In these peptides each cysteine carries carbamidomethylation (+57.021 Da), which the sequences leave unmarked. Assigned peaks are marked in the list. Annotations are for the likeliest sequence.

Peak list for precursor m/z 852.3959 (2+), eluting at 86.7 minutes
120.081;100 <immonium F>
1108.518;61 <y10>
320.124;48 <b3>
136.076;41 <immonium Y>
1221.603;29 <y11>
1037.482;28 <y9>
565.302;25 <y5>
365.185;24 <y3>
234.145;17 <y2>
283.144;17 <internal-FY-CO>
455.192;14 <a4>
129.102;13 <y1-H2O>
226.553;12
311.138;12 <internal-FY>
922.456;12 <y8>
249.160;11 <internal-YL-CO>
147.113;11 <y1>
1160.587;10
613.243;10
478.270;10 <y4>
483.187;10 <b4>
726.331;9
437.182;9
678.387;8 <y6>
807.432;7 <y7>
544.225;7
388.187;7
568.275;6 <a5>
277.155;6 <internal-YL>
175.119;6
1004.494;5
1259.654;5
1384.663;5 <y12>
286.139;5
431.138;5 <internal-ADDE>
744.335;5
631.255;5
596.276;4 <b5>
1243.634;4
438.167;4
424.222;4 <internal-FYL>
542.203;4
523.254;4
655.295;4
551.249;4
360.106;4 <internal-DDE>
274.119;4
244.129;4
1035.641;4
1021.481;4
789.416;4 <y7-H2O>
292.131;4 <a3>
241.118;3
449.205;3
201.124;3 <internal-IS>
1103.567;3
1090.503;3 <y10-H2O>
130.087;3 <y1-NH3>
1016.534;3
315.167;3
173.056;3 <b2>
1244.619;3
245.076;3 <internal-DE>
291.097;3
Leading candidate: GDFYLADDEISIMSK (0.99)
Modified residues: none
Calculated monoisotopic mass: 1702.7760 Da
Share of listed intensity explained: 78%
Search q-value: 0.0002
Protein: Beta-glucosidase-like glycosyl hydrolase (Ferpe_0440, H9UAN7)
Location: 467-481
Organism: Fervidobacterium pennivorans
Measured neutral mass: 1702.777 Da
Stretches of unproven order: G1-D2

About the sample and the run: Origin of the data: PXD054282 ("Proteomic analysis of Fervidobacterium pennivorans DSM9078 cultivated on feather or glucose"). The sample derives from Fervidobacterium pennivorans DSM 9078. Recorded for this sample: strain: DSM 9078; genome: CP003260. Proteolysis was carried out with trypsin. The mass spectrometer was Orbitrap Exploris 480.